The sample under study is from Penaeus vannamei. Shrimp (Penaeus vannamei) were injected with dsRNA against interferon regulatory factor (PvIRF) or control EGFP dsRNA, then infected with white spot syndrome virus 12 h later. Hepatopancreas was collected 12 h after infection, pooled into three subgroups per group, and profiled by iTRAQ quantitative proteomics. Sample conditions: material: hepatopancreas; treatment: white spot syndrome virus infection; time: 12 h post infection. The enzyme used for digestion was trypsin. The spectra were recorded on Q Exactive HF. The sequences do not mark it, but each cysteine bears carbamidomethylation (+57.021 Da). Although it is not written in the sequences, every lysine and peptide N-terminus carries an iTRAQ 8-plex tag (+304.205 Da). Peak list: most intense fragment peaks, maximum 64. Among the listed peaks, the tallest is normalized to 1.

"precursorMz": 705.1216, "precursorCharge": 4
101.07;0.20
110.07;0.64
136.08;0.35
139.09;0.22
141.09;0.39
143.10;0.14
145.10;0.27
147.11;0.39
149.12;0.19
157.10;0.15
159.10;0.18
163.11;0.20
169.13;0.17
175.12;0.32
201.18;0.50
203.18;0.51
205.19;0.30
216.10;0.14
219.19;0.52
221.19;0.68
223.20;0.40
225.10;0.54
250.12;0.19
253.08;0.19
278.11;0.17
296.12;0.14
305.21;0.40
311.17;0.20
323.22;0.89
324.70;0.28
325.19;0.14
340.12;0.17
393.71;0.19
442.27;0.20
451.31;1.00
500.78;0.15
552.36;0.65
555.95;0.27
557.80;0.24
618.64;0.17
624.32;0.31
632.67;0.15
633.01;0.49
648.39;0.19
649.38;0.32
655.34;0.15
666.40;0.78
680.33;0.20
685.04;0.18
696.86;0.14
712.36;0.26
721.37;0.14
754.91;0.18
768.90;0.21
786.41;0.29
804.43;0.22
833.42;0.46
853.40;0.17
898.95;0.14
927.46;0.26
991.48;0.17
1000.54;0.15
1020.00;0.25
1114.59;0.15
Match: SHDGTVSIAHGGIEMGQGLNTK
Confidence in the match: 99%
Calculated monoisotopic mass: 2816.4700 Da | Mass error: -4.5 ppm | Share of listed intensity explained: 36% | Source protein: Xanthine dehydrogenase (C7M84_013571, A0A3R7NW33) | Position in protein: 973-994 | Peptide ends: one end was not made by the enzyme
Fragment assignments: 101.07 is imm Q, 110.07 is imm H, 324.70 is y3-H2O^2+, 325.19 is y3-NH3^2+, 451.31 is y1, 552.36 is y2, 555.95 is b14^3+, 618.64 is b16^3+, 648.39 is y3-H2O, 649.38 is y3-NH3, 655.34 is b10^2+, 666.40 is y3, 680.33 is b18^3+, 712.36 is b12^2+, 754.91 is y12^2+, 768.90 is b13^2+, 833.42 is b14^2+, 898.95 is b15^2+, 927.46 is b16^2+, 991.48 is b17^2+, 1020.00 is b18^2+